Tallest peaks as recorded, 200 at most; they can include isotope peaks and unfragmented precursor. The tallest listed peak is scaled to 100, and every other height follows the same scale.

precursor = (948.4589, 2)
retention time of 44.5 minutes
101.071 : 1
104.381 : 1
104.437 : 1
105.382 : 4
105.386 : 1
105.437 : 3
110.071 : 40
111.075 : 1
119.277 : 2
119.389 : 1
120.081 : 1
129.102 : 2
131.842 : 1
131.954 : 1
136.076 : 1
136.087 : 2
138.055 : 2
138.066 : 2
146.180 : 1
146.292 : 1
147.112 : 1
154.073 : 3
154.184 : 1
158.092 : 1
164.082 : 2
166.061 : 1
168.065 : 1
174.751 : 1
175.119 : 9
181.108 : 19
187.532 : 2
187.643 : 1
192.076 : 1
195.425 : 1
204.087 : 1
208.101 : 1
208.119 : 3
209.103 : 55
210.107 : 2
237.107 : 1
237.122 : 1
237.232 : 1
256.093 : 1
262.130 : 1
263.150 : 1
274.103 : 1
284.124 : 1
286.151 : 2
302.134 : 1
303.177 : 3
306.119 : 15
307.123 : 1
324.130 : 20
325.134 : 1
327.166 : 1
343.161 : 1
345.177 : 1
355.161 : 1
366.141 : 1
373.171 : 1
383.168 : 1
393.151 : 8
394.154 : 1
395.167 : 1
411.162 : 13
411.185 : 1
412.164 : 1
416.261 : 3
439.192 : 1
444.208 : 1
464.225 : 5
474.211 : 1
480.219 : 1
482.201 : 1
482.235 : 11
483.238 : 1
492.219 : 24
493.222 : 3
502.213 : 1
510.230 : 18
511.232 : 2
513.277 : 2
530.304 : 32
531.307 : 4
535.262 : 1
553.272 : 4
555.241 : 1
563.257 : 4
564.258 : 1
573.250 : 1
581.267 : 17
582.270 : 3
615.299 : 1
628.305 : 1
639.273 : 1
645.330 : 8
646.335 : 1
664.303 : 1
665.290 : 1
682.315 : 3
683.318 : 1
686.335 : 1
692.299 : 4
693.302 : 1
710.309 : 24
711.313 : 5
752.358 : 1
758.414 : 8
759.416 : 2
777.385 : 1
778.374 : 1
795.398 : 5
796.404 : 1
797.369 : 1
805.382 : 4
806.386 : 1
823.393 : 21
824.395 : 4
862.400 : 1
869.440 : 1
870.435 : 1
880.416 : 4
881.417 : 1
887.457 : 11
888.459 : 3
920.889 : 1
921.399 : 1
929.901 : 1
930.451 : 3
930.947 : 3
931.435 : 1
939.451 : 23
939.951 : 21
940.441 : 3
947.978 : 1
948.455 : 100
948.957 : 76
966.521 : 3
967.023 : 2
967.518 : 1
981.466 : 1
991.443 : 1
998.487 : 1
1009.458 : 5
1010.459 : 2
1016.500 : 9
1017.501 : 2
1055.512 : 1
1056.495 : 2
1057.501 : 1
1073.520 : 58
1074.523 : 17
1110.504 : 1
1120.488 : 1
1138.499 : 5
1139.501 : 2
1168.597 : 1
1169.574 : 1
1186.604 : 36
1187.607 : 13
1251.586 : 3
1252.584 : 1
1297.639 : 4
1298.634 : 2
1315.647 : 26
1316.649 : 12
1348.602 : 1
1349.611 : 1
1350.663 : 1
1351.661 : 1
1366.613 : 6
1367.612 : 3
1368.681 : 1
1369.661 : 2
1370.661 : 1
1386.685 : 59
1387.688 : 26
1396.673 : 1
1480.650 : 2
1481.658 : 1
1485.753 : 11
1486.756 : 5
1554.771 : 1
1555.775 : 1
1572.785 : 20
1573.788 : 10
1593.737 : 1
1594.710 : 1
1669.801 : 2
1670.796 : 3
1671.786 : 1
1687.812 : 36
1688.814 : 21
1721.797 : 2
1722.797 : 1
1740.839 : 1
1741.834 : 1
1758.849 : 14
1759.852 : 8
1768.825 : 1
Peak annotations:
ion	m/z
y1	175.119
y2	303.177
y3	416.261
y4	530.304
y5	645.330
y6	758.414
y7	887.457
y8	1016.500
y9	1073.520
y10	1186.604
y11	1315.647
y12	1386.685
y13	1485.753
y14	1572.785
y15	1687.812
y16	1758.849
b2	209.103
b3	324.130
b4	411.162
b5	510.230
b6	581.267
b7	710.309
b8	823.393
b9	880.416
b10	1009.458
b11	1138.499
b12	1251.586
b13	1366.613
b14	1480.650
b15	1593.737
b15^2	797.369
b16	1721.797
y1-17	158.092
y2-17	286.151
y4-17	513.277
y5-17	628.305
y7-18	869.440
y8-18	998.487
y9-18	1055.512
y9-17	1056.495
y10-18	1168.597
y10-17	1169.574
y11-18	1297.639
y12-18	1368.681
y12-17	1369.661
y14-18	1554.771
y15-18	1669.801
y15-17	1670.796
y16-18	1740.839
b3-18	306.119
b4-18	393.151
b5-18	492.219
b6-18	563.257
b7-18	692.299
b8-18	805.382
b9-18	862.400
b10-18	991.443
b11-18	1120.488
b13-18	1348.602
a2	181.108
a4	383.168
a5	482.235
a6	553.272
a7	682.315
a8	795.398
a10	981.466
a11	1110.504
p-18^2	939.451
p^2	948.455
int. ADS-18	256.093
int. ADS	274.103
int. DSV-18	284.124
int. DSV	302.134
int. IDN	343.161
int. ADSV	373.171
imm(Q)	101.071
imm(H)	110.071
imm(H)+i	111.075
b2+i	210.107
b3-18+i	307.123
b3+i	325.134
b4-18+i	394.154
b4+i	412.164
a5+i	483.238
b5-18+i	493.222
b5+i	511.232
y4+i	531.307
b6-18+i	564.258
b6+i	582.270
y5+i	646.335
a7+i	683.318
b7-18+i	693.302
b7+i	711.313
y6+i	759.416
a8+i	796.404
b8-18+i	806.386
b8+i	824.395
b9+i	881.417
y7+i	888.459
p-18^2+i	939.951
p^2+i	948.957
b10+i	1010.459
y8+i	1017.501
y9-17+i	1057.501
y9+i	1074.523
b11+i	1139.501
y10+i	1187.607
b12+i	1252.584
y11-18+i	1298.634
y11+i	1316.649
b13-18+i	1349.611
b13+i	1367.612
y12-17+i	1370.661
y12+i	1387.688
b14+i	1481.658
y13+i	1486.756
y14-18+i	1555.775
y14+i	1573.788
y15-17+i	1671.786
y15+i	1688.814
b16+i	1722.797
y16-18+i	1741.834
y16+i	1759.852
Leading candidate: HADSVAELGEQ[Deamidated]IDNLQR - 99%
Modifications: deamidation on Q11 | Chemical formula: C78H126N24O31 | Precursor error: +0.6 ppm | Intensity explained: 93% | Cleavages seen: 16 of 16 | Observed mass: 1894.903 Da

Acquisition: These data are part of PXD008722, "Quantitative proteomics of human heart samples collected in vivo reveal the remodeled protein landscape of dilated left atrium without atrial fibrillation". Species: Homo sapiens. Conditions of this sample: material: right atrium biopsy; clinical group: mitral valve regurgitation; fraction: 6. Digest: trypsin. MS instrument: Q Exactive | fragmentation: HCD.